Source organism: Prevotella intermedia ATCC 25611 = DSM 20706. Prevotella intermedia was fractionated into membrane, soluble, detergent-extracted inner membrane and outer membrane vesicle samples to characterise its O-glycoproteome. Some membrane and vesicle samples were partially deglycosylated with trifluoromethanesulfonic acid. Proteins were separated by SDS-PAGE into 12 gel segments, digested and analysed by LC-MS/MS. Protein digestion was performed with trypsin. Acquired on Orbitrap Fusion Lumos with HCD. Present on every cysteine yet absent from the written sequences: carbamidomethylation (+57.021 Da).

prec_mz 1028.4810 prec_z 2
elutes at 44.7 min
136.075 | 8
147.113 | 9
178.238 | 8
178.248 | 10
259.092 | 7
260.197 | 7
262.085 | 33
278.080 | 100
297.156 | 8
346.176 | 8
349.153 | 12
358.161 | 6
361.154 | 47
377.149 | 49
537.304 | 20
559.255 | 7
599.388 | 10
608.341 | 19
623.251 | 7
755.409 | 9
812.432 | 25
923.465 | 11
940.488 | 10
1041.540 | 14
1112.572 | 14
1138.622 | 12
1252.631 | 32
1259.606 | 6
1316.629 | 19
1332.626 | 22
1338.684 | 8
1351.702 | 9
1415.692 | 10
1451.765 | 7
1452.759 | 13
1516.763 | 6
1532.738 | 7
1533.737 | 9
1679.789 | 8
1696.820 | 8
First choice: M(diox)NVYTVGM(ox)ATQGFANYLK - highly likely, 85%; alternatively another sequence or form - less likely, 15%
Modified residues: dioxidation on M1 and oxidation on M8; Molecular formula: C90H138N22O29S2; Calculated mass: 2054.9441 Da; Precursor error: +1.6 ppm; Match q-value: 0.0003; Measured neutral mass: 2054.947 Da; Residues the ladder does not order: M1-N2, Y4-T5, N15-Y16
Peak annotations:
136.075 | 8 <imm(Y)>
147.113 | 9 <y1>
178.238 | 8 <unassigned>
178.248 | 10 <unassigned>
259.092 | 7 <unassigned>
260.197 | 7 <y2>
262.085 | 33 <unassigned>
278.080 | 100 <b2>
297.156 | 8 <unassigned>
346.176 | 8 <unassigned>
349.153 | 12 <a3>
358.161 | 6 <unassigned>
361.154 | 47 <unassigned>
377.149 | 49 <b3>
537.304 | 20 <y4>
559.255 | 7 <unassigned>
599.388 | 10 <unassigned>
608.341 | 19 <y5>
623.251 | 7 <b5-H2O>
755.409 | 9 <y6>
812.432 | 25 <y7>
923.465 | 11 <y8-NH3>
940.488 | 10 <y8>
1041.540 | 14 <y9>
1112.572 | 14 <y10>
1138.622 | 12 <unassigned>
1252.631 | 32 <y12-CH4SO>
1259.606 | 6 <y11>
1316.629 | 19 <y12>
1332.626 | 22 <unassigned>
1338.684 | 8 <unassigned>
1351.702 | 9 <y13-CH4SO>
1415.692 | 10 <y13>
1451.765 | 7 <unassigned>
1452.759 | 13 <unassigned>
1516.763 | 6 <unassigned>
1532.738 | 7 <unassigned>
1533.737 | 9 <unassigned>
1679.789 | 8 <unassigned>
1696.820 | 8 <unassigned>